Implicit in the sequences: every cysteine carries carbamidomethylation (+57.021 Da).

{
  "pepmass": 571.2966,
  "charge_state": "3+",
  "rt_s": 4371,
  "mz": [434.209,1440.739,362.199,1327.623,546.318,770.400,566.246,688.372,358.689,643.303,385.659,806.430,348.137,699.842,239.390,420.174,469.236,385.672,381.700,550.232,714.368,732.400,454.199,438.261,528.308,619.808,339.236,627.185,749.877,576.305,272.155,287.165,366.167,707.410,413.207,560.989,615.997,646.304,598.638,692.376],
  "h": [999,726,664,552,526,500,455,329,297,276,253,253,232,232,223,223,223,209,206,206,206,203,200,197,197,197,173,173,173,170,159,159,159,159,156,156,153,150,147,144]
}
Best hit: TAVIAYEPIWAIGTGK with a sodium ion in place of a proton (+21.982 Da) (unlocalised)
Assignment confidence: low, 40%
Not ruled out: none close
Measured neutral mass: 1710.868 Da
Fragment matches: y4 362.199; y6 546.318; y7 732.400; y13 1440.739; y14++ 770.400; b3 272.155; y3-H2O 287.165; y6-H2O 528.308; y11-H2O++ 619.808; b5-H2O 438.261

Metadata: The sample was digested using trypsin.